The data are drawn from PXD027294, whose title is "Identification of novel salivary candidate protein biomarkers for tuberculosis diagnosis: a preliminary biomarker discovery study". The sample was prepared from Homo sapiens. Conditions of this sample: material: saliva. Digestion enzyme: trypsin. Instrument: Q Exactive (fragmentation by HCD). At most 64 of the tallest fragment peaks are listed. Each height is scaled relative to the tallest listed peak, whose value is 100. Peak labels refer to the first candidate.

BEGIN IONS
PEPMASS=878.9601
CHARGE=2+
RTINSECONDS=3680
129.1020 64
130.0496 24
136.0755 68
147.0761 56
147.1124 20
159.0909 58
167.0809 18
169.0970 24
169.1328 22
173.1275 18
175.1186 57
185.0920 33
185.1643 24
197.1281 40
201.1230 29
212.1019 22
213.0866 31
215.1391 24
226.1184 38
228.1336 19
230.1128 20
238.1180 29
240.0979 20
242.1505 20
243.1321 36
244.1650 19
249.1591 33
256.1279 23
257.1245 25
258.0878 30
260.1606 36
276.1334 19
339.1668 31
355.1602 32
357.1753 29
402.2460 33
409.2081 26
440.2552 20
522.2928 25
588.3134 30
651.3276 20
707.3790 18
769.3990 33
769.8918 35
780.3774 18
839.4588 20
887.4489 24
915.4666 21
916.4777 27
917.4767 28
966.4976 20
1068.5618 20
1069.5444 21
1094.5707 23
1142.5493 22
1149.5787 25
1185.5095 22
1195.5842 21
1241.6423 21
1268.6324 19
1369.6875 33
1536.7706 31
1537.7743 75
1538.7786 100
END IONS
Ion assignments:
- 147.0761: y1 +Q
- 260.1606: y2 +L
- 440.2552: b4
- 1094.5707: b10
- 1241.6423: b11 +F
- 1369.6875: b12 +Q
- 130.0496: y1-NH3
- 242.1505: y2-H2O
- 243.1321: y2-NH3
Peptide matches:
* KVPDPVLEESFQQLQ, probable
Chemical formula: C79H125N19O26 | Calculated mass: 1755.9043 Da | Precursor error: +0.8 ppm | Cleavages seen: 6 of 14 | Source protein: Periplakin (PPL, O60437) | Location: 940-954 | Taxon: Homo sapiens | Observed mass: 1755.906 Da